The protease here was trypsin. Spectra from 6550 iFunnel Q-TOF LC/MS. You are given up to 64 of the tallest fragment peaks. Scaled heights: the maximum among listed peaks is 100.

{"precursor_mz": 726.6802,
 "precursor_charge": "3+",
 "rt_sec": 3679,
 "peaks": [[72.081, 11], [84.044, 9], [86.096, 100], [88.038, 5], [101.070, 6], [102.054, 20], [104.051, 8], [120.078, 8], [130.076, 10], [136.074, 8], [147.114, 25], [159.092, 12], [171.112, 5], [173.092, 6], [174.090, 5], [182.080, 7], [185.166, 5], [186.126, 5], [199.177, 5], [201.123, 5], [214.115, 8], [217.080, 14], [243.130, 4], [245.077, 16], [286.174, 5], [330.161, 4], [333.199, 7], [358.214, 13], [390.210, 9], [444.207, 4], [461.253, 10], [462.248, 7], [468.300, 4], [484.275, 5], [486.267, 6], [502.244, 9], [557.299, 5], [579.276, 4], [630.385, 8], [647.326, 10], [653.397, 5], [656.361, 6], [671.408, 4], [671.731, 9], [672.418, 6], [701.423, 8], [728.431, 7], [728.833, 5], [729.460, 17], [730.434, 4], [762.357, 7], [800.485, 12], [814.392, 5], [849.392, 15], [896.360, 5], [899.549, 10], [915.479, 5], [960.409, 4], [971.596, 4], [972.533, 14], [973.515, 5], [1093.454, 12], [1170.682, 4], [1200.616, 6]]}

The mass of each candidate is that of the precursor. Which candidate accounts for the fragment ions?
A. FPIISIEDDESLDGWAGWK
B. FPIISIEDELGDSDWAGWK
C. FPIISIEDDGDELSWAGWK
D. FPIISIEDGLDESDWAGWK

Choose D, FPIISIEDGLDESDWAGWK.

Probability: 99%
Ions assigned: 84.044: Imm-E-H2O | 86.096: Imm-L/I | 102.054: Imm-E | 120.078: Imm-F | 147.114: y1 | 159.092: Imm-W | 171.112: internal-GL | 201.123: internal-IS | 217.080: internal-ES | 245.077: internal-ED | 333.199: y2 | 358.214: b3 | 390.210: y3 | 461.253: y4 | 647.326: y5 | 653.397: b6-H2O | 671.408: b6 | 762.357: y6 | 849.392: y7 | 915.479: b8 | 960.409: y8-H2O | 1093.454: y9 | 1200.616: b11